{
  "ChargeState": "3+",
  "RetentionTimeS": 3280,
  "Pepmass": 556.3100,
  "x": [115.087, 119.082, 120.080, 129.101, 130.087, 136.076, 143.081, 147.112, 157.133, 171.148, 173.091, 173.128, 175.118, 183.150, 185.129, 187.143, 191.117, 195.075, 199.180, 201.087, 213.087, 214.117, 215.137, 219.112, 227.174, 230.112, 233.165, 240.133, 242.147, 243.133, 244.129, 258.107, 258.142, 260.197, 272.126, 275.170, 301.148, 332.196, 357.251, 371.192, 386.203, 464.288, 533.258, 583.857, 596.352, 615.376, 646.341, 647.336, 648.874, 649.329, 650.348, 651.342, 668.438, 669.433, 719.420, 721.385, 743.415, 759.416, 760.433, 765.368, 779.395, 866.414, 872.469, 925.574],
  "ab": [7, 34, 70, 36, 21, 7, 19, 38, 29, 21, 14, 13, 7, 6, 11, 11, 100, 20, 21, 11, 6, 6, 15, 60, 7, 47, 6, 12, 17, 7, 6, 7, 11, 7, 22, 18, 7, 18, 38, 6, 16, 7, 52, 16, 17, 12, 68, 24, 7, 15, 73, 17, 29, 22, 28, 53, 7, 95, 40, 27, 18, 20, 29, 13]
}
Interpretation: TQAAELQEKPLTPLK
Certainty: 0.90
PTMs: none
Elemental formula: C74H127N19O24
Calculated mass: 1665.9301 Da
Mass error: -13.2 ppm
Explained intensity: 20%
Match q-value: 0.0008
Observed mass: 1665.908 Da
Peaks accounted for: y1-H2O (129.101); y1-NH3 (130.087); y1 (147.112); b2-NH3 (213.087); b2 (230.112); y2 (260.197); b3 (301.148); y3 (357.251); y10^2 (583.857); b12-NH3^2 (647.336); y6 (668.438); y13^2 (719.420); y8 (925.574)

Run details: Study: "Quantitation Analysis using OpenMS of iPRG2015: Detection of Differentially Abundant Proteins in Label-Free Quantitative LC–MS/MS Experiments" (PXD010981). The sample was obtained from Saccharomyces cerevisiae. Recorded for this sample: strain: S288c (ATCC 204508); material: tryptic digest of whole cells with spiked-in protein digests; spike-in mixture: sample 1. Peptides were produced with trypsin as the protease. Data were collected with HCD fragmentation on Q Exactive.